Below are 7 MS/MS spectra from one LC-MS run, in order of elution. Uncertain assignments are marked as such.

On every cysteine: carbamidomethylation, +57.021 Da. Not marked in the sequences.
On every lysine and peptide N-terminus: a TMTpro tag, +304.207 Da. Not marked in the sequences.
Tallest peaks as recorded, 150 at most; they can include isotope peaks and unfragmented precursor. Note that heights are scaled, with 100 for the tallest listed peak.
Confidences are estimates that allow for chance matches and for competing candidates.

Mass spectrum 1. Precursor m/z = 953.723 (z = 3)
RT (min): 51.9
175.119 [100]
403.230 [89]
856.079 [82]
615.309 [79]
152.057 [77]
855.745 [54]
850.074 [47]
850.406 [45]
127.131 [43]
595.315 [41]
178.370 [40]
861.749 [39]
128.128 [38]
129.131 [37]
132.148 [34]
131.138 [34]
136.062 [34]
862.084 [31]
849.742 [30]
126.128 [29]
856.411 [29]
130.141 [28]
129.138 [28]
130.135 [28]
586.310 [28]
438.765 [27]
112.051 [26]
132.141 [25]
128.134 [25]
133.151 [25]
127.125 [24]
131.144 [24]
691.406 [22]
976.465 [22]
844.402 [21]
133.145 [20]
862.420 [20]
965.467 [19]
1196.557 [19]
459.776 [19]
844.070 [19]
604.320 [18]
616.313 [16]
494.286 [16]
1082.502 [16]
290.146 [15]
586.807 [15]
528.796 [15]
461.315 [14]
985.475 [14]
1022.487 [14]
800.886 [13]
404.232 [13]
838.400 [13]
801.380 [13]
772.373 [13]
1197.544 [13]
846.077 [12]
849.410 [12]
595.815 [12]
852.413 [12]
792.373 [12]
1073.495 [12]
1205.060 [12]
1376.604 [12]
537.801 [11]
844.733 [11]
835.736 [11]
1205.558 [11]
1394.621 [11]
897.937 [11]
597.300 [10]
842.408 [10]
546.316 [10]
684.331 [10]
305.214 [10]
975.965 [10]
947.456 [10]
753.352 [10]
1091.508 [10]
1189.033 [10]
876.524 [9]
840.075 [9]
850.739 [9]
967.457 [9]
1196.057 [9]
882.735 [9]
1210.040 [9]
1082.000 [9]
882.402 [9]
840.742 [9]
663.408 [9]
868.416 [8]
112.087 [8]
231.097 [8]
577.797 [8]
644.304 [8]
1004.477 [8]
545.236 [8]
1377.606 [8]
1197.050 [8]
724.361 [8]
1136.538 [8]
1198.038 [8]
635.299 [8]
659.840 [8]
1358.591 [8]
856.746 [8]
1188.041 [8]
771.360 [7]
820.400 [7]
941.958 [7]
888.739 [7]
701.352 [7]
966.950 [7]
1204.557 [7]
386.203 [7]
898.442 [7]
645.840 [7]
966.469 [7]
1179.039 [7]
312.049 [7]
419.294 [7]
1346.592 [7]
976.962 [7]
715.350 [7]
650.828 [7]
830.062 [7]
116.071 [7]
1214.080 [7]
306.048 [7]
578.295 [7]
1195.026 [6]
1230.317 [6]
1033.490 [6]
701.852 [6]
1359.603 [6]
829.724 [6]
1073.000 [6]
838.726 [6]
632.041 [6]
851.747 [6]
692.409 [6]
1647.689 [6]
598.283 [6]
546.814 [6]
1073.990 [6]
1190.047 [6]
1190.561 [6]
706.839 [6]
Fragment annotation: 175.119 y1, 403.230 y3, 615.309 y5, 127.131 tag reporter, 128.128 tag reporter, 129.131 tag reporter, 132.148 tag reporter, 131.138 tag reporter, 126.128 tag reporter, 130.141 tag reporter, 129.138 tag reporter, 130.135 tag reporter, 132.141 tag reporter, 128.134 tag reporter, 133.151 tag reporter, 127.125 tag reporter, 131.144 tag reporter, 691.406 b3, 133.145 tag reporter, 965.467 y9-H3PO4, 459.776 b5++, 616.313 y5 iso1, 494.286 b6-H3PO4++, 290.146 y2, 461.315 b1, 1022.487 y10-H3PO4, 404.232 y3 iso1, 1394.621 y13-H3PO4, 597.300 y5-H2O, 684.331 y6-H3PO4, 305.214 cleaved tag, 663.408 a3, 868.416 y8-H3PO4, 112.087 immonium R-NH3, 1136.538 y11-H3PO4, 635.299 b8-H3PO4++, 771.360 y7-H3PO4, 386.203 y3-NH3, 966.469 y9-H3PO4 iso1, 692.409 b3 iso1, 598.283 y5-NH3
Possible sequences:
1. RTEARS[Phospho]S[Phospho]DEENGPPSS[Phospho]PDLDR (moderate)
2. RTEARS[Phospho]SDEENGPPS[Phospho]S[Phospho]PDLDR (very weak)
Precursor neutral mass: 2858.147 Da

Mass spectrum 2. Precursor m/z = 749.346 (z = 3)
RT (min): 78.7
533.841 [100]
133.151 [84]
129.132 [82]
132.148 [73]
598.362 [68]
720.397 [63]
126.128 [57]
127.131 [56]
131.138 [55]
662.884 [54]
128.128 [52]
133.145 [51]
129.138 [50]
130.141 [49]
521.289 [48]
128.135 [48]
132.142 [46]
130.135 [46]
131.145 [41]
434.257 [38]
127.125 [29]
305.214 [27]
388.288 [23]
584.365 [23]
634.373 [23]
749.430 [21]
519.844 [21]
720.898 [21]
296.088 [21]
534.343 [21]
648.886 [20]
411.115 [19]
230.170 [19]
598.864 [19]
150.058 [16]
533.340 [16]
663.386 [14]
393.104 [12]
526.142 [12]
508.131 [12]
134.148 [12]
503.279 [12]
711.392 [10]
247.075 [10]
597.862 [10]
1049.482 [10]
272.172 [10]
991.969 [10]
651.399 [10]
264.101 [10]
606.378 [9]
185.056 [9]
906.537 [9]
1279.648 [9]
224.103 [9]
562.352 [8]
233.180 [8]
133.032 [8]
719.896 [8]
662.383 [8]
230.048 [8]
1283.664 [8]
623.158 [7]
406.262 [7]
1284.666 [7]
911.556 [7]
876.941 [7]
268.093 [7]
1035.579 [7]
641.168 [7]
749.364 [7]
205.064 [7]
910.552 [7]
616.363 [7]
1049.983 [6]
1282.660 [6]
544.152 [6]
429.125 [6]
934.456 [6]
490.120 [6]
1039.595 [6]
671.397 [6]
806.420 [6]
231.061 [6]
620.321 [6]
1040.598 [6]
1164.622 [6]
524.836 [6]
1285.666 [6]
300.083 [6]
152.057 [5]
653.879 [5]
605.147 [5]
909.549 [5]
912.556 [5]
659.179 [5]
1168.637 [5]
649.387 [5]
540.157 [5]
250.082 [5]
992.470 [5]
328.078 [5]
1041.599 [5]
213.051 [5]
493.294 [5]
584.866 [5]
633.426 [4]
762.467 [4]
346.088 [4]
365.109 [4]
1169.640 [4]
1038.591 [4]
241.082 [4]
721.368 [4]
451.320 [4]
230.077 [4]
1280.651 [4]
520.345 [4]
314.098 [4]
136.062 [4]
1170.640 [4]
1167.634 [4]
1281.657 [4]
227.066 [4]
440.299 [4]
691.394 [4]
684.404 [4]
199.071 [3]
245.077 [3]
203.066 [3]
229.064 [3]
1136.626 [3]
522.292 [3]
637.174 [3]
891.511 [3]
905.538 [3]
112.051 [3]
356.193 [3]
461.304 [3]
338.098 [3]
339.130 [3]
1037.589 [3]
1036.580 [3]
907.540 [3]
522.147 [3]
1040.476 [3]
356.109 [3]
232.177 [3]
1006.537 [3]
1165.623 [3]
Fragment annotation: 533.841 b4++, 133.151 tag reporter, 129.132 tag reporter, 132.148 tag reporter, 598.362 b5++, 720.397 b7++, 126.128 tag reporter, 127.131 tag reporter, 131.138 tag reporter, 662.884 b6++, 128.128 tag reporter, 133.145 tag reporter, 129.138 tag reporter, 130.141 tag reporter, 521.289 b2, 128.135 tag reporter, 132.142 tag reporter, 130.135 tag reporter, 131.145 tag reporter, 434.257 b1, 127.125 tag reporter, 305.214 cleaved tag, 634.373 b3, 720.898 b7++ iso1, 296.088 DES[Dehydrated]-H2O internal, 534.343 b4++ iso1, 598.864 b5++ iso1, 150.058 y1, 663.386 b6++ iso1, 134.148 tag reporter, 503.279 b2-H2O, 711.392 b7-H2O++, 247.075 y2-NH3, 991.969 b12++, 264.101 y2, 606.378 a3, 185.056 S[Dehydrated]D internal, 562.352 KE internal, 406.262 a1, 876.941 b10++, 616.363 b3-H2O, 429.125 DES[Dehydrated]D internal, 934.456 b11++, 806.420 KEED internal, 231.061 DD internal, 524.836 b4-H2O++, 300.083 S[Dehydrated]DD internal, 653.879 b6-H2O++, 992.470 b12++ iso1, 493.294 a2, 633.426 SLK internal, 762.467 SLKE internal, 346.088 DDD internal, 230.077 DN internal, 314.098 DES[Dehydrated] internal, 227.066 ED-H2O internal, 691.394 KEE internal, 199.071 ES[Dehydrated] internal, 245.077 ED internal, 203.066 DD-CO internal, 522.292 b2 iso1, 1040.476 b13-NH3++
Possible sequences:
1. ESLKEEDES[Dehydrated]DDDNM (moderate)
2. ESLKEEDE[Dehydrated]SDDDNM (very weak)
3. ESLKEEDESD[Dehydrated]DDNM (very weak)
Precursor neutral mass: 2245.016 Da

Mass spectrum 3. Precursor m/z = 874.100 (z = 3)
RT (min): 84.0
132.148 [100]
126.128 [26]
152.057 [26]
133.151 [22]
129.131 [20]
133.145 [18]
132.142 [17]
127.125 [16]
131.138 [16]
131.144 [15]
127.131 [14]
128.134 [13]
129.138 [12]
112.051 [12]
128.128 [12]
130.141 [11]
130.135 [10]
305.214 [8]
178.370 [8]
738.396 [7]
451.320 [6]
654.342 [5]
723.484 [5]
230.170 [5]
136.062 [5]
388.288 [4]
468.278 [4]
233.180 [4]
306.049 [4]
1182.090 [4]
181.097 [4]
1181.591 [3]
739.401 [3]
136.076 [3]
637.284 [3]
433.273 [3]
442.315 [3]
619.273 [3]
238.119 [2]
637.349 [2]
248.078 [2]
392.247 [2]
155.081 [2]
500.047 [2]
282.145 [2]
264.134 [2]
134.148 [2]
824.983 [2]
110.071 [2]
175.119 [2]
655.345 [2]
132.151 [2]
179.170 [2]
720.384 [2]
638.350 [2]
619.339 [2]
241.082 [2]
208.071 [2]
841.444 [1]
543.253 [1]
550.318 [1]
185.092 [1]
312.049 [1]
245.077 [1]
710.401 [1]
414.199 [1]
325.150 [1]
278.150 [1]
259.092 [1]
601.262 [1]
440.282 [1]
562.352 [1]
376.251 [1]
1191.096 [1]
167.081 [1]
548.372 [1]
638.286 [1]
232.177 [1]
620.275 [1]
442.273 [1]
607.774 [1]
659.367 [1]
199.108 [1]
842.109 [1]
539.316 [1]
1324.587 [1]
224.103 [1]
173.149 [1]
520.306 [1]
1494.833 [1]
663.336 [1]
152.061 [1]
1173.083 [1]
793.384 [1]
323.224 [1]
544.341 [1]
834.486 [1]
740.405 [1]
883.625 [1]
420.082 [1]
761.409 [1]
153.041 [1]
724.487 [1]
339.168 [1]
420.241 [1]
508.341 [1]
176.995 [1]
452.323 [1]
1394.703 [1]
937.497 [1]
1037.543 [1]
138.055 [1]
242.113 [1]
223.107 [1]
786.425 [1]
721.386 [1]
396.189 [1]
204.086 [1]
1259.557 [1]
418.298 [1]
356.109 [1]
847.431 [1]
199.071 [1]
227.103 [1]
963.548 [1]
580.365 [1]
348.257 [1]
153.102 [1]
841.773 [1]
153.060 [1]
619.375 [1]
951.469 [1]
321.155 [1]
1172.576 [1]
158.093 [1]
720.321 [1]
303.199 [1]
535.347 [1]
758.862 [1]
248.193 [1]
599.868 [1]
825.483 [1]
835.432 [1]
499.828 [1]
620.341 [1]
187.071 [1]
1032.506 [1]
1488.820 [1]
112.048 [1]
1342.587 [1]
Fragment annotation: 132.148 tag reporter, 126.128 tag reporter, 133.151 tag reporter, 129.131 tag reporter, 133.145 tag reporter, 132.142 tag reporter, 127.125 tag reporter, 131.138 tag reporter, 131.144 tag reporter, 127.131 tag reporter, 128.134 tag reporter, 129.138 tag reporter, 128.128 tag reporter, 130.141 tag reporter, 130.135 tag reporter, 305.214 cleaved tag, 451.320 y1, 654.342 b3, 468.278 b1, 136.076 immonium Y, 442.315 y2++, 134.148 tag reporter, 655.345 b3 iso1, 132.151 tag reporter, 841.444 parent-H3PO4+++, 440.282 a1, 842.109 parent-H3PO4+++ iso2, 539.316 b2, 1324.587 b9-H3PO4, 883.625 y2, 452.323 y1 iso1, 786.425 y8++, 841.773 parent-H3PO4+++ iso1, 951.469 b6-H3PO4, 535.347 y4++, 599.868 y5++, 835.432 y9-NH3++, 499.828 y3++
Possible sequences:
1. YADVT[Phospho]DEEDEADKK (moderate)
Precursor neutral mass: 2619.278 Da

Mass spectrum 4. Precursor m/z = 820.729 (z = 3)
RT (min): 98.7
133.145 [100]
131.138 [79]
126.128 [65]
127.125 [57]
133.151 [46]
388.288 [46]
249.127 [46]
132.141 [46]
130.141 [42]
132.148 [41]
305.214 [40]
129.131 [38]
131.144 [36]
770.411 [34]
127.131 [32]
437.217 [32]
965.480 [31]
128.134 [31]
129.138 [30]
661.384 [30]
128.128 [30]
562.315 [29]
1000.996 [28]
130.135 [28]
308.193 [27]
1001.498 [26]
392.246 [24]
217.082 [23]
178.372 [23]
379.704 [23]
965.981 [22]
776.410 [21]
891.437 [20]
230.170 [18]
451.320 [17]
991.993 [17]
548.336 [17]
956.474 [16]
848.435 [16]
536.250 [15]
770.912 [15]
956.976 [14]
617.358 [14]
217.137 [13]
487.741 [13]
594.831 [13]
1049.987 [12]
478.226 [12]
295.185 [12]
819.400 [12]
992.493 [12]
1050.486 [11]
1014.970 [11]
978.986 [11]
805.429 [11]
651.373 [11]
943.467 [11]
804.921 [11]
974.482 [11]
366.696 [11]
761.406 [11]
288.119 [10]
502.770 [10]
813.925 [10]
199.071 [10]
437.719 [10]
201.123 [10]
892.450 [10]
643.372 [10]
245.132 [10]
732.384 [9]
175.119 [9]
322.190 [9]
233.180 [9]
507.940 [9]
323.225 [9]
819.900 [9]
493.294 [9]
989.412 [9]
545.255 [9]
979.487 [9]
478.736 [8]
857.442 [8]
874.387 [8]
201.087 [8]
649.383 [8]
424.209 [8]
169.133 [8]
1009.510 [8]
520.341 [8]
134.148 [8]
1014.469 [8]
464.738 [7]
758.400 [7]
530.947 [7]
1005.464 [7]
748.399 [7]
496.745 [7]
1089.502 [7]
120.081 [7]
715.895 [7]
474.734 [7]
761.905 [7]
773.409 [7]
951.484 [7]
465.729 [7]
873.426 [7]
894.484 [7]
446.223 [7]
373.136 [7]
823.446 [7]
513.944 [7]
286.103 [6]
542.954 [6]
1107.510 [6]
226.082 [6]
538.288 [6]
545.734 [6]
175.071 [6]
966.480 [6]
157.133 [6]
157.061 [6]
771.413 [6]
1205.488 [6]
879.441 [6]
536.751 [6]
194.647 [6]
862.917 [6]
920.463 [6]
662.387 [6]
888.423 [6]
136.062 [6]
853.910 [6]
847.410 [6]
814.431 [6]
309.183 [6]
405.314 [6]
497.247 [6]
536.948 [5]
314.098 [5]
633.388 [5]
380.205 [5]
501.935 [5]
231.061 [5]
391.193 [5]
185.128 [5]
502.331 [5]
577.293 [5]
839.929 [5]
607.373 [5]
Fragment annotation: 133.145 tag reporter, 131.138 tag reporter, 126.128 tag reporter, 127.125 tag reporter, 133.151 tag reporter, 249.127 y2, 132.141 tag reporter, 130.141 tag reporter, 132.148 tag reporter, 305.214 cleaved tag, 129.131 tag reporter, 131.144 tag reporter, 770.411 b9-H3PO4++, 127.131 tag reporter, 965.480 b13-H3PO4++, 128.134 tag reporter, 129.138 tag reporter, 661.384 b4-H3PO4, 128.128 tag reporter, 562.315 b3-H3PO4, 1000.996 b14-H3PO4++, 130.135 tag reporter, 1001.498 b14-H3PO4++ iso1, 392.246 b1, 965.981 b13-H3PO4++ iso1, 776.410 b5-H3PO4, 891.437 b6-H3PO4, 770.912 b9-H3PO4++ iso1, 1049.987 b14++, 1050.486 b14++ iso1, 1014.970 b13++ iso1, 288.119 SEA internal, 813.925 b10-H3PO4++, 493.294 b2, 989.412 b6, 857.442 b11-H3PO4++, 874.387 b5, 649.383 TDK internal, 134.148 tag reporter, 1014.469 b13++, 1005.464 b13-H2O++, 1107.510 b8-H3PO4, 966.480 b13-H3PO4++ iso2, 771.413 b9-H3PO4++ iso2, 1205.488 b8, 862.917 b10++, 662.387 b4-H3PO4 iso1, 853.910 b10-H2O++, 814.431 b10-H3PO4++ iso1, 607.373 KSS internal
Possible sequences:
1. STS[Phospho]VDDTDKSSSEAIMV (very strong)
Formula: C86[13C]14H169N20[15N]4O42PS; Share of listed intensity explained: 56%; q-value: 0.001; Precursor neutral mass: 2459.165 Da

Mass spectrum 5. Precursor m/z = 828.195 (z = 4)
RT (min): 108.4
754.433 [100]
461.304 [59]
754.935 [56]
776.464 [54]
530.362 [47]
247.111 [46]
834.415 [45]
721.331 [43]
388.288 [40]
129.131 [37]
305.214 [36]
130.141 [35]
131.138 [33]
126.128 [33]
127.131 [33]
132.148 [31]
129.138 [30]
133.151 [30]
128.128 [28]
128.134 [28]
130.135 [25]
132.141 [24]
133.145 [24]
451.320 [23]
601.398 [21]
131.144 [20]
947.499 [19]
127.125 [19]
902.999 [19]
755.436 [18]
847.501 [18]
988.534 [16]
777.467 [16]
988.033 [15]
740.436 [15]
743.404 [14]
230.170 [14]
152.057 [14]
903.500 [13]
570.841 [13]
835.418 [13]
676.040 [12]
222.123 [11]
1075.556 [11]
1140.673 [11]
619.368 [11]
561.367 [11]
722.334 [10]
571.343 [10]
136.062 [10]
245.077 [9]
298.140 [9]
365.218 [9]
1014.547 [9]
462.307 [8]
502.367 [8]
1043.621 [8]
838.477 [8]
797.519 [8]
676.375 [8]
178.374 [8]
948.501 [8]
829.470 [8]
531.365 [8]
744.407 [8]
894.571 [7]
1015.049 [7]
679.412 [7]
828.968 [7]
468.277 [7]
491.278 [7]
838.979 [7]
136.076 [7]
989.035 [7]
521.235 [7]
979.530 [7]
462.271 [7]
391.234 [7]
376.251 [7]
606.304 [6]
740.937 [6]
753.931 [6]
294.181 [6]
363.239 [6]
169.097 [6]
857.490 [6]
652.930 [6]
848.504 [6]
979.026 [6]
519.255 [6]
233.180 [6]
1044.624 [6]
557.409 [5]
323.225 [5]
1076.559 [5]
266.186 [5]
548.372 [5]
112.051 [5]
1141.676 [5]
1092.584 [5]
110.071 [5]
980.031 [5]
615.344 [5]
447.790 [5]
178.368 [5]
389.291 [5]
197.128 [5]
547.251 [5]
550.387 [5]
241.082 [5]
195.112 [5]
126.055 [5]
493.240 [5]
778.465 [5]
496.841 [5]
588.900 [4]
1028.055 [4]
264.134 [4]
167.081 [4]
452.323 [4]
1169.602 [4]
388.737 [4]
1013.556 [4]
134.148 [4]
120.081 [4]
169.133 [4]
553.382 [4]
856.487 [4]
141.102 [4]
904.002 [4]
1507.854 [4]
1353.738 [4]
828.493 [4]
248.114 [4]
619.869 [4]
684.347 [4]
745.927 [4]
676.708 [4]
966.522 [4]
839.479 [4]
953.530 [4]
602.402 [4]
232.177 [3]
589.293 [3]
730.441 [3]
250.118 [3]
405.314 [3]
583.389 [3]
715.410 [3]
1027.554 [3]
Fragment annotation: 754.433 b8++, 754.935 b8++ iso1, 776.464 y4, 530.362 KP internal, 247.111 y2, 834.415 b5, 721.331 b4, 129.131 tag reporter, 305.214 cleaved tag, 130.141 tag reporter, 131.138 tag reporter, 126.128 tag reporter, 127.131 tag reporter, 132.148 tag reporter, 129.138 tag reporter, 133.151 tag reporter, 128.128 tag reporter, 128.134 tag reporter, 130.135 tag reporter, 132.141 tag reporter, 133.145 tag reporter, 601.398 KPA internal, 131.144 tag reporter, 947.499 b6, 127.125 tag reporter, 902.999 b11++, 755.436 b8++ iso2, 847.501 y5, 988.534 b13-H3PO4++ iso1, 777.467 y4 iso1, 988.033 b13-H3PO4++, 903.500 b11++ iso1, 570.841 y8++, 835.418 b5 iso1, 1075.556 b7, 1140.673 y8, 619.368 y9++, 561.367 QK internal, 722.334 b4 iso1, 571.343 y8++ iso1, 298.140 PAE internal, 365.218 PPVA internal, 502.367 KP-CO internal, 1043.621 y7, 838.477 b10++, 797.519 PVAPK internal, 948.501 b6 iso1, 531.365 KP internal iso1, 894.571 PPVAPK internal, 679.412 y3, 491.278 b2, 838.979 b10++ iso1, 989.035 b13-H3PO4++ iso2, 462.271 PPPVA internal, 391.234 PPPV internal, 376.251 b1, 606.304 b3, 294.181 PPV internal, 169.097 PA internal, 848.504 y5 iso1, 1044.624 y7 iso1, 1076.559 b7 iso1, 1141.676 y8 iso1, 197.128 PV internal, 195.112 PP internal, 778.465 y4 iso2, 388.737 y4++, 134.148 tag reporter, 169.133 PV-CO internal, 141.102 PA-CO internal, 904.002 b11++ iso2, 1507.854 b8, 248.114 y2 iso1, 619.869 y9++ iso1, 745.927 b8-NH3++, 839.479 b10++ iso2, 953.530 b12++, 602.402 KPA internal iso1, 730.441 KPAE internal
Possible sequences:
1. ADDDIIQKPAETS[Phospho]PPPVAPKPM (strong)
2. ADDDIIQKPAET[Phospho]SPPPVAPKPM (very weak)
Formula: C126[13C]21H241N28[15N]6O46PS; Share of listed intensity explained: 71%; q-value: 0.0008; Precursor neutral mass: 3308.751 Da

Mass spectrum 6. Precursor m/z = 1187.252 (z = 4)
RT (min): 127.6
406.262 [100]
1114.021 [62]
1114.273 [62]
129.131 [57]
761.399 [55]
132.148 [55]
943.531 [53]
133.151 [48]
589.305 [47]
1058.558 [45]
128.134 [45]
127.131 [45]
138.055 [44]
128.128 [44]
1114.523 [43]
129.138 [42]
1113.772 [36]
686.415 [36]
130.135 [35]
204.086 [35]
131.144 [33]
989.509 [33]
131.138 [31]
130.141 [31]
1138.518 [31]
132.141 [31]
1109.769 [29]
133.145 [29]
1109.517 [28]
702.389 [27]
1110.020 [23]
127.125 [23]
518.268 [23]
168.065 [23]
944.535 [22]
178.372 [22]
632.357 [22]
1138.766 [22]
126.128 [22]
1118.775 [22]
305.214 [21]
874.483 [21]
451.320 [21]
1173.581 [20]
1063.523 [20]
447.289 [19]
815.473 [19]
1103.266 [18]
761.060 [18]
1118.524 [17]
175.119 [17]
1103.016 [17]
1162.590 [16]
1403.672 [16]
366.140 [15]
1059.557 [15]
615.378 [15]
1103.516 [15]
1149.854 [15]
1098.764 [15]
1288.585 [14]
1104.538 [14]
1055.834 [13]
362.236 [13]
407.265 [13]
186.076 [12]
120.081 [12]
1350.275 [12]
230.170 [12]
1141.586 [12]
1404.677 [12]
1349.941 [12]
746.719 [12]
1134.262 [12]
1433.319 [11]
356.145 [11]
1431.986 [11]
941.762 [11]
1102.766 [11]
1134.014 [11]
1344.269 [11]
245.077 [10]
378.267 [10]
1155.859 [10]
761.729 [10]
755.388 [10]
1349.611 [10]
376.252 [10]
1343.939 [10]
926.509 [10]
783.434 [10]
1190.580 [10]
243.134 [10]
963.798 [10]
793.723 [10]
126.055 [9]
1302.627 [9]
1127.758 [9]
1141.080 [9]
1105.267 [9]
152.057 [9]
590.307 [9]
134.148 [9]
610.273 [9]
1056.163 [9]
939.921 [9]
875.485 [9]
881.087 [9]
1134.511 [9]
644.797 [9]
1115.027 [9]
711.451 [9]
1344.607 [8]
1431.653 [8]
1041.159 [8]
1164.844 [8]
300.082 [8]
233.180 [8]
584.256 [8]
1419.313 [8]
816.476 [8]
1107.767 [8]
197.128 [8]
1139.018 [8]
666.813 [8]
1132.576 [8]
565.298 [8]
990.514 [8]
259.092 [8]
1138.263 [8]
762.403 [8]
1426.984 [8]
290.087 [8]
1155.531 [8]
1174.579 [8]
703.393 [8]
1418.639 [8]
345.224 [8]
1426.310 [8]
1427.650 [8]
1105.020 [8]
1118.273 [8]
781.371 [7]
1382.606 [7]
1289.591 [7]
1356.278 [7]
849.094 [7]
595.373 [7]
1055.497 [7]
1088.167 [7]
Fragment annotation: 406.262 b1, 129.131 tag reporter, 761.399 b4, 132.148 tag reporter, 943.531 y9, 133.151 tag reporter, 589.305 y6, 1058.558 y10, 128.134 tag reporter, 127.131 tag reporter, 128.128 tag reporter, 129.138 tag reporter, 130.135 tag reporter, 131.144 tag reporter, 989.509 b6, 131.138 tag reporter, 130.141 tag reporter, 132.141 tag reporter, 133.145 tag reporter, 702.389 y7, 127.125 tag reporter, 518.268 y5, 944.535 y9 iso1, 632.357 b3, 126.128 tag reporter, 305.214 cleaved tag, 874.483 b5, 1173.581 y11, 815.473 y8, 175.119 y1, 1403.672 y13, 1059.557 y10 iso1, 1288.585 b9-H3PO4, 1104.538 b7, 407.265 b1 iso1, 120.081 immonium F, 1404.677 y13 iso1, 356.145 PEE internal, 378.267 a1, 926.509 y9-NH3, 1302.627 y12, 590.307 y6 iso1, 134.148 tag reporter, 875.485 b5 iso1, 584.256 PEELD internal, 816.476 y8 iso1, 990.514 b6 iso1, 762.403 b4 iso1, 1174.579 y11 iso1, 703.393 y7 iso1, 1289.591 b9-H3PO4 iso1
Possible sequences:
1. TPEELDDS[Phospho]DFETEDFDVRS[Phospho]RTS[Phospho]VQTEDDQLIAGQSAR (very weak)
2. TPEELDDS[Phospho]DFETEDFDVRSRT[Phospho]S[Phospho]VQTEDDQLIAGQSAR (very weak)
3. TPEELDDS[Phospho]DFETEDFDVRS[Phospho]RT[Phospho]SVQTEDDQLIAGQSAR (very weak)
4. TPEELDDS[Phospho]DFET[Phospho]EDFDVRS[Phospho]RTSVQTEDDQLIAGQSAR (very weak)
Precursor neutral mass: 4744.979 Da

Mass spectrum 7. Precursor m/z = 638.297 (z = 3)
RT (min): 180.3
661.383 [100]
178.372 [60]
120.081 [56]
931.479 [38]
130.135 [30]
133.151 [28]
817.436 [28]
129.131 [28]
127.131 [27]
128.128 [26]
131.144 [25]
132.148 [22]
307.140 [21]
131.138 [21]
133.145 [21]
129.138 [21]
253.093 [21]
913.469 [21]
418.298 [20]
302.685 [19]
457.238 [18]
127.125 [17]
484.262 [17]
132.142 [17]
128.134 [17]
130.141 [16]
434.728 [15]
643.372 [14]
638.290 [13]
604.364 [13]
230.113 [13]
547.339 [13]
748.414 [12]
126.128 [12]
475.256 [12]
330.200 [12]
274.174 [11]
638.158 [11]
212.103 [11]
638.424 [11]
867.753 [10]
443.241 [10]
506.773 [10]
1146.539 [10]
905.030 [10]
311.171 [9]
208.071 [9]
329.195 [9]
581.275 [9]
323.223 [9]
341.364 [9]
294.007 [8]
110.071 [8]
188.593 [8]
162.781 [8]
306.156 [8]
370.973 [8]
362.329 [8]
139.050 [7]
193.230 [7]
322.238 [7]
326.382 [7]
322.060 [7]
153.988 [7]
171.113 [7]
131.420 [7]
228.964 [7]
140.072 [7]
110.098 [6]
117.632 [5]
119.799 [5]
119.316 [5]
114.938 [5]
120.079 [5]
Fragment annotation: none
Possible sequences: not identified
Precursor neutral mass: 1911.869 Da

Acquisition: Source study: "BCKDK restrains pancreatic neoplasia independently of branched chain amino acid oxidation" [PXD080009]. This one is from Mus musculus. Proteins were digested with trypsin. Data were collected with HCD fragmentation on Orbitrap Fusion Lumos.